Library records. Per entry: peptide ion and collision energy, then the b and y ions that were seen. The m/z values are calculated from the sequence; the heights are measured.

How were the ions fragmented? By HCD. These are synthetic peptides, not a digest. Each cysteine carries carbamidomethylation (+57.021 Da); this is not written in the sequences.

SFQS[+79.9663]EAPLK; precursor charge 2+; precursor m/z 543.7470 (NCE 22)
pic 147.113 / 36 y1
pic 235.108 / 58 b2
pic 260.197 / 19 y2
pic 357.250 / 77 y3
pic 363.166 / 16 b3
pic 426.697 / 100 y7++
pic 428.287 / 20 y4
pic 500.231 / 37 y8++
pic 557.329 / 8 y5
pic 724.328 / 59 y6
pic 730.244 / 18 b6
pic 852.386 / 59 y7
pic 940.381 / 10 b8

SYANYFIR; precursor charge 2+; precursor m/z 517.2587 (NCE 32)
pic 175.119 / 9 y1
pic 251.103 / 23 b2
pic 288.203 / 5 y2
pic 322.140 / 4 b3
pic 435.271 / 12 y3
pic 598.335 / 18 y4
pic 712.378 / 35 y5
pic 783.415 / 100 y6
pic 946.478 / 2 y7

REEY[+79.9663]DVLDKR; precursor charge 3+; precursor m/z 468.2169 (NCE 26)
pic 152.111 / 16 y2++
pic 175.119 / 8 y1
pic 209.624 / 3 y3++
pic 266.166 / 37 y4++
pic 286.151 / 4 b2
pic 303.214 / 37 y2
pic 315.700 / 64 y5++
pic 329.615 / 2 b4++
pic 373.214 / 2 y6++
pic 387.129 / 6 b5++
pic 415.194 / 11 b3
pic 418.241 / 49 y3
pic 436.663 / 1 b6++
pic 494.729 / 4 y7++
pic 531.325 / 47 y4
pic 614.766 / 1 b9++
pic 623.771 / 6 y9++
pic 630.393 / 4 y5
pic 658.223 / 9 b4
pic 745.420 / 3 y6
pic 773.250 / 100 b5
pic 872.319 / 53 b6
pic 985.403 / 1 b7
pic 1100.430 / 14 b8

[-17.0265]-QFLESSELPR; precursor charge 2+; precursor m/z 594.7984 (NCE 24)
pic 175.119 / 4 y1
pic 259.108 / 2 b2
pic 272.172 / 65 y2
pic 372.192 / 48 b3
pic 385.256 / 24 y3
pic 409.206 / 4 y7++
pic 465.748 / 10 y8++
pic 501.234 / 26 b4
pic 514.298 / 12 y4
pic 588.266 / 20 b5
pic 601.330 / 37 y5
pic 675.298 / 1 b6
pic 688.362 / 100 y6
pic 804.341 / 3 b7
pic 817.405 / 36 y7
pic 917.425 / 2 b8
pic 930.489 / 2 y8

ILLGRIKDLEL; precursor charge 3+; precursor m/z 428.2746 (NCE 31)
pic 132.102 / 37 y1
pic 227.175 / 40 b2
pic 261.145 / 10 y2
pic 455.298 / 19 b8++
pic 472.282 / 29 y8++
pic 528.824 / 100 y9++
pic 553.382 / 6 b5
pic 576.361 / 11 b10++
pic 585.366 / 76 y10++
pic 909.588 / 20 b8
pic 943.557 / 28 y8
pic 1056.641 / 11 y9

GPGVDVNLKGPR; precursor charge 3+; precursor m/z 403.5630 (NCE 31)
pic 155.081 / 46 b2
pic 175.119 / 33 y1
pic 212.103 / 21 b3
pic 272.172 / 11 y2
pic 285.690 / 2 y5++
pic 329.193 / 100 y3
pic 342.711 / 21 y6++
pic 392.245 / 46 y7++
pic 449.759 / 62 y8++
pic 457.288 / 74 y4
pic 499.293 / 9 y9++
pic 527.804 / 71 y10++
pic 570.372 / 44 y5
pic 684.415 / 100 y6
pic 783.484 / 31 y7
pic 880.489 / 3 b9
pic 898.510 / 82 y8

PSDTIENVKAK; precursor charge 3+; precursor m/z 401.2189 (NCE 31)
pic 147.113 / 24 y1
pic 185.092 / 17 b2
pic 218.150 / 36 y2
pic 223.160 / 3 y4++
pic 280.182 / 5 y5++
pic 300.119 / 47 b3
pic 344.703 / 4 y6++
pic 346.245 / 50 y3
pic 401.167 / 100 b4
pic 445.313 / 27 y4
pic 451.769 / 12 y8++
pic 509.282 / 7 y9++
pic 514.251 / 17 b5
pic 552.798 / 12 y10++
pic 559.356 / 46 y5
pic 643.293 / 6 b6
pic 688.399 / 59 y6
pic 757.336 / 3 b7
pic 801.483 / 15 y7
pic 902.531 / 9 y8